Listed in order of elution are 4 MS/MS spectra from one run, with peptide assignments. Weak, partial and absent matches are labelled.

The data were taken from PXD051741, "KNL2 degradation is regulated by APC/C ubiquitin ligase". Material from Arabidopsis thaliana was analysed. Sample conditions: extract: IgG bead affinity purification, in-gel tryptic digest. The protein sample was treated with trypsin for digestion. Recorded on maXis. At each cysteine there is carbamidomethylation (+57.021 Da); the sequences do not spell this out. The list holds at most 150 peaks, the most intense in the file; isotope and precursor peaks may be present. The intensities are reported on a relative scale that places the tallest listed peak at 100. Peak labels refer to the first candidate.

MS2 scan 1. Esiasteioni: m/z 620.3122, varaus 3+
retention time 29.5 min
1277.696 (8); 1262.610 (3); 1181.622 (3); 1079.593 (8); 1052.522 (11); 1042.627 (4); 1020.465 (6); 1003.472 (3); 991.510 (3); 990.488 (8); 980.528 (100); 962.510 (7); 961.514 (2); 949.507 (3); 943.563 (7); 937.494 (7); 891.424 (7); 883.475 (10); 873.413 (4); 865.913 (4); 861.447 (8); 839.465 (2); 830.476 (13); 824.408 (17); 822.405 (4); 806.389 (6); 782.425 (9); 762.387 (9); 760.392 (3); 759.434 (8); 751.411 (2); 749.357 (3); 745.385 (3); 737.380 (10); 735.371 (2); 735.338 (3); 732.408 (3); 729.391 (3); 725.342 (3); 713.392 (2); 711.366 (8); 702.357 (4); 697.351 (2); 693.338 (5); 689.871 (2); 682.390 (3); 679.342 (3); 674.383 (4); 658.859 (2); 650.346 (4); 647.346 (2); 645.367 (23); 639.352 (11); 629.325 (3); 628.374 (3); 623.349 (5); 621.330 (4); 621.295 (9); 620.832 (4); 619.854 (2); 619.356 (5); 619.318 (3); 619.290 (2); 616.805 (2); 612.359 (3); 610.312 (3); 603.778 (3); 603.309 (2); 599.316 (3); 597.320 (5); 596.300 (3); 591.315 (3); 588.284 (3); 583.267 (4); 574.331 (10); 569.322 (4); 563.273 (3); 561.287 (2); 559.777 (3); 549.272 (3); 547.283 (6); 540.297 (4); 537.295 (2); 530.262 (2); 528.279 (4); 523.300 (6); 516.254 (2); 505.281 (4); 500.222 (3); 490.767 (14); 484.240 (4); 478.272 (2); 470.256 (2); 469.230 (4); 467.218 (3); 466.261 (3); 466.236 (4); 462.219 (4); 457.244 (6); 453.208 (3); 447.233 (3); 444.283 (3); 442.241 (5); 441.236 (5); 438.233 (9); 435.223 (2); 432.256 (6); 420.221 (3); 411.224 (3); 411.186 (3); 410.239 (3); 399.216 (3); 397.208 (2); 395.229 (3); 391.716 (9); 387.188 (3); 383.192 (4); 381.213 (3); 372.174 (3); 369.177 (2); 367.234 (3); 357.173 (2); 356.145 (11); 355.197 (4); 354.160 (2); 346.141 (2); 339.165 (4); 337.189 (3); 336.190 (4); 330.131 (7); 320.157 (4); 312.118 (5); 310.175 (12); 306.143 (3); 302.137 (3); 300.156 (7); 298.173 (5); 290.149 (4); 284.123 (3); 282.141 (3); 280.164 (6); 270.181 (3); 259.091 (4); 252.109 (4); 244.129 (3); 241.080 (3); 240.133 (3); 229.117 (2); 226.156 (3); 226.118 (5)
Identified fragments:
y2 +YK 310.175
y3 +F 457.244
y4 +A 528.279
y5 +A 599.316
y6 +Y 762.387
y7 +E 891.424
y8 +E 1020.465
y10 +NK 1262.610
y14 2+ 865.913
b2 +KP 226.156
b3 +E 355.197
b4 +E 484.240
b5 +I 597.320
b6 +N 711.366
b7 +K 839.465
b9 2+ +EE 549.272
y7-H2O 873.413
y11-H2O 2+ 679.342
b4-H2O 466.236
b4-NH3 467.218
b7-H2O 2+ 411.224
b12-NH3 2+ 693.338
Best hit: KPEEINKEEYAAFYK [0.99]
Probably mixed in: LADLSSSTSVTR (2+), giving b3 300.156, y6 650.346, y7 737.380, y8 824.408, y9 937.494, y10 1052.522

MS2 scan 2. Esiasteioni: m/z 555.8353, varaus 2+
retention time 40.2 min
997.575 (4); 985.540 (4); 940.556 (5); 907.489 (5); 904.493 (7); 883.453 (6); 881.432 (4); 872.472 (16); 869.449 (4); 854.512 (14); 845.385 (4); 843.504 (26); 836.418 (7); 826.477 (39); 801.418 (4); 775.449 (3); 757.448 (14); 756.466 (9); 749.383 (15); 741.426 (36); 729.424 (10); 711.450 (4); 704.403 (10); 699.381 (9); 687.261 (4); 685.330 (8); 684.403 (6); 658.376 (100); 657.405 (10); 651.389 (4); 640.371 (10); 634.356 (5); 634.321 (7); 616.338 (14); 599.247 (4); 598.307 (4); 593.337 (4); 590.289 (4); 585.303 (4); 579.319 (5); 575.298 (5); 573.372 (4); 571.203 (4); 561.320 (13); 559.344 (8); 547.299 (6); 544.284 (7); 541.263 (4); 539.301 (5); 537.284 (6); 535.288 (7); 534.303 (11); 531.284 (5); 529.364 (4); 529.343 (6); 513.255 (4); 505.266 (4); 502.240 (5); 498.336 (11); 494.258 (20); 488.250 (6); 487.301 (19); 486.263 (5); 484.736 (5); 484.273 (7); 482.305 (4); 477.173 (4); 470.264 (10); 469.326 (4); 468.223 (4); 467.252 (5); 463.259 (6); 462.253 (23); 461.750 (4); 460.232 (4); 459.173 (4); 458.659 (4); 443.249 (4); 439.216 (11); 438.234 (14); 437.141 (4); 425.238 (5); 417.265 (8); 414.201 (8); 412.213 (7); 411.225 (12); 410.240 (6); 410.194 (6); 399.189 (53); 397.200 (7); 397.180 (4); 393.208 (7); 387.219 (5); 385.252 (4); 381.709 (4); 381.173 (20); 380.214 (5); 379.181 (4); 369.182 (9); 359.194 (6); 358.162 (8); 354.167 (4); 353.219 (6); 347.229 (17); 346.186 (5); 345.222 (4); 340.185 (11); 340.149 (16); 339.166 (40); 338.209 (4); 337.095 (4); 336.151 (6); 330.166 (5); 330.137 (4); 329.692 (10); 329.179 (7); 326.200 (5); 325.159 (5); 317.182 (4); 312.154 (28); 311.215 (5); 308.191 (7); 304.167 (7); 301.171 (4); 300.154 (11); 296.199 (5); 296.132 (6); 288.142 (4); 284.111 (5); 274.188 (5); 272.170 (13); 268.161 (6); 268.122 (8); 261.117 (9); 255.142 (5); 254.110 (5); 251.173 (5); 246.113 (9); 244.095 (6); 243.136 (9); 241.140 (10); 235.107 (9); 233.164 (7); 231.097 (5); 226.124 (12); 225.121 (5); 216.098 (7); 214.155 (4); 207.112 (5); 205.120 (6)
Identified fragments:
y4 529.343
y5 +Q 657.405
y6 +V 756.466
y7 +S 843.504
y8 +P 940.556
y9 +G 997.575
b3 +LGP 268.161
y5-NH3 640.371
y7-NH3 826.477
Best hit: LGPSVQLLQR [0.90]
Probably mixed in: EELGGEIIPR (2+), giving y2 272.170, y3 385.252, y4 498.336, y6 684.403, y7 741.426

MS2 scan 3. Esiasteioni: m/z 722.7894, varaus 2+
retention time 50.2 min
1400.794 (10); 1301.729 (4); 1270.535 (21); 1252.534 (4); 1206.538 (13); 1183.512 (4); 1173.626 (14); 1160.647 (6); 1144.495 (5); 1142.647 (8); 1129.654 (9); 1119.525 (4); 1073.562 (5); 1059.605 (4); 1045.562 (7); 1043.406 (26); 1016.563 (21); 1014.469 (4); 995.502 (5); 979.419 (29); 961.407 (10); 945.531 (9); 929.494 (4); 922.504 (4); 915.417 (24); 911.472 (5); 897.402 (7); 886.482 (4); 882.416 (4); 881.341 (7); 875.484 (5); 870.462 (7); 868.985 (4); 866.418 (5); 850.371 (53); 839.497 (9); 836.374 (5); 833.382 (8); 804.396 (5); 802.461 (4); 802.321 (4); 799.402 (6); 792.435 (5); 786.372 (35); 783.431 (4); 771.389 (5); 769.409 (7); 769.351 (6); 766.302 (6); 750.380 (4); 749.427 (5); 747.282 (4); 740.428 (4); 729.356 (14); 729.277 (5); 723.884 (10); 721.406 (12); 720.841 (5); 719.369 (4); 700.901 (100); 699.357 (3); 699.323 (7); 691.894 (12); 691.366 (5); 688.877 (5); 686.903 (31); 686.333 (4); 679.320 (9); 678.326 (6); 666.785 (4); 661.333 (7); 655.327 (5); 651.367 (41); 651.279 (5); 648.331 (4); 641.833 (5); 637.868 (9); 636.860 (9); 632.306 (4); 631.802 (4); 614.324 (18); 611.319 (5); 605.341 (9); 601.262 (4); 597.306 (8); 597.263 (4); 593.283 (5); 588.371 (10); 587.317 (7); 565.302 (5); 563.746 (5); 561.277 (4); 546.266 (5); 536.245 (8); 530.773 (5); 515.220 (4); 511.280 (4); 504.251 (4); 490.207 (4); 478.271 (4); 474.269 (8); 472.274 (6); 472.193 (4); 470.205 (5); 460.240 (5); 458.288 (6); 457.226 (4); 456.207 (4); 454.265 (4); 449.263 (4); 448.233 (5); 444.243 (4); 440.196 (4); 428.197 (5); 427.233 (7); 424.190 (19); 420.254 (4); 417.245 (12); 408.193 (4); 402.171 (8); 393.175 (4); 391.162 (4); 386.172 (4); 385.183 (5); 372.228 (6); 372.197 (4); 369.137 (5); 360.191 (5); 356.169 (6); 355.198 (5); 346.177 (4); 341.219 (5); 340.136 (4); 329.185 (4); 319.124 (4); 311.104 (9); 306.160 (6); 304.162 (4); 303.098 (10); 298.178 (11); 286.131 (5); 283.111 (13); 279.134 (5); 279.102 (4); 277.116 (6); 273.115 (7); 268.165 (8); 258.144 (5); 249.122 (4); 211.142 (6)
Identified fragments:
y2 +MR 306.160
y4 +TE 536.245
y5 +D 651.279
y6 +D 766.302
y8 +YN 1043.406
b2 +(ac)-ME 303.098
b3 +V 402.171
Best hit: (ac)-MEVYNDDTEMR [0.90]

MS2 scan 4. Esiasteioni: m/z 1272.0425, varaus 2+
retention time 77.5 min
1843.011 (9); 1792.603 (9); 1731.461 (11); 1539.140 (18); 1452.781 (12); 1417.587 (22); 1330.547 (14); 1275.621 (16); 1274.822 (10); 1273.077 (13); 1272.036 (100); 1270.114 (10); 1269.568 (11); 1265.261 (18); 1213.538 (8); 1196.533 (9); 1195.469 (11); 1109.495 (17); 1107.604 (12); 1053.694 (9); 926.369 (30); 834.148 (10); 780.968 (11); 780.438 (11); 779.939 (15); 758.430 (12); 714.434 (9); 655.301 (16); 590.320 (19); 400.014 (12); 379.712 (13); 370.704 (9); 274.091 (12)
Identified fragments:
y5 655.301
y11 1330.547
y12 +S 1417.587
b7 926.369
b10 +SIS 1213.538
p 2+ 1272.036
Best hit: DFYEELESISGMTEQETTDYR [0.60]